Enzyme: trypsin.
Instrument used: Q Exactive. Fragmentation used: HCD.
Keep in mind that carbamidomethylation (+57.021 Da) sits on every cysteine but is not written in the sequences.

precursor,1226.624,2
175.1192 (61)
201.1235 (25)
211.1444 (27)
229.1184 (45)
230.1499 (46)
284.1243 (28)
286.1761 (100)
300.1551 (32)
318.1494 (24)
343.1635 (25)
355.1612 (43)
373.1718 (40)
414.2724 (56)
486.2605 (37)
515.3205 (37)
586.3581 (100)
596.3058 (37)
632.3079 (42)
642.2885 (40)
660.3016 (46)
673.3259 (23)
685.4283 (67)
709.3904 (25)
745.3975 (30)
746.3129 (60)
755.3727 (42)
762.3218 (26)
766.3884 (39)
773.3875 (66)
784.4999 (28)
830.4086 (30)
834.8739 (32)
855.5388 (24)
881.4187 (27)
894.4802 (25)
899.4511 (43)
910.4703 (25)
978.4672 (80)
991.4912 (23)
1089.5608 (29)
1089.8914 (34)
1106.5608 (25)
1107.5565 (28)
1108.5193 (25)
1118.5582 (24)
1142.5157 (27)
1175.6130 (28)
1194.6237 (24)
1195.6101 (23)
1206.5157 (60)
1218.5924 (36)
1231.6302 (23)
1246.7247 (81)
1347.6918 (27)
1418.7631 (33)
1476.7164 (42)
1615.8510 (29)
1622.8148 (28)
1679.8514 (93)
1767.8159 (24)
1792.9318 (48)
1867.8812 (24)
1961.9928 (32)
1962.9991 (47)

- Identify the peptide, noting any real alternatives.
  GEGVM(+15.99)GLLGGM(+15.99)GDPFFAVVATKPLG
How sure: 0.99

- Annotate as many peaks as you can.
  int PL at 211.1444 | int TK at 230.1499 | y3 at 286.1761 | int M(+15.99)GL at 318.1494 | b4 at 343.1635 | y4 at 414.2724 | y5 at 515.3205 | y6 at 586.3581 | b7-CH4SO at 596.3058 | a7 at 632.3079 | b7-H2O at 642.2885 | b7 at 660.3016 | y7 at 685.4283 | b8-CH4SO at 709.3904 | a8 at 745.3975 | b8-H2O at 755.3727 | b8 at 773.3875 | y8 at 784.4999 | b9 at 830.4086 | y9 at 855.5388 | b13-CH4SO at 1142.5157 | prec-CH4SO++ at 1194.6237 | b13 at 1206.5157 | y12 at 1246.7247 | y14 at 1418.7631 | y17-CH4SO at 1615.8510 | y16 at 1622.8148 | y17 at 1679.8514 | b18 at 1767.8159 | y18 at 1792.9318

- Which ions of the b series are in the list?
  b4, b7, b8, b9, b13 and b18.